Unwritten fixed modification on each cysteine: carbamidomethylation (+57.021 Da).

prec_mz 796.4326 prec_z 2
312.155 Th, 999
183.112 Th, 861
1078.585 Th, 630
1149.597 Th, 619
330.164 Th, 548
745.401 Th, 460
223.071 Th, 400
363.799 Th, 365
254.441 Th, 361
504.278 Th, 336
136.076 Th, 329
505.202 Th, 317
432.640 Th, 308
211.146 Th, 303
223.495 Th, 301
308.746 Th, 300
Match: LSEIAGYLLQDIEK
Confidence: probable
PTMs: none | Formula: C72H118N16O24 | Theoretical neutral mass: 1590.8505 Da | Matched intensity: 60% | Cleavages seen: 4 of 13 | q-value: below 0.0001 | Source protein: DNA topoisomerase 4 subunit A (parC, P72525) | Position in protein: 123-136 | Observed mass: 1590.851 Da | Residues the ladder does not order: L1-E3, G6-L8, L9-K14
Fragment ions:
* 745.401 = y6
* 1078.585 = y9
* 1149.597 = y10
* 330.164 = b3
* 183.112 = b2-18
* 312.155 = b3-18
* 136.076 = immonium Y

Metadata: Organisms in this study: Streptococcus pneumoniae TIGR4 and Streptococcus pneumoniae D39. Sample details: strain: TIGR4; genotype: wild type; material: cell lysate; extract: size-exclusion fractions 4-5, >10 kDa, SDS-PAGE band. Digestion: trypsin. Acquired on Q Exactive HF.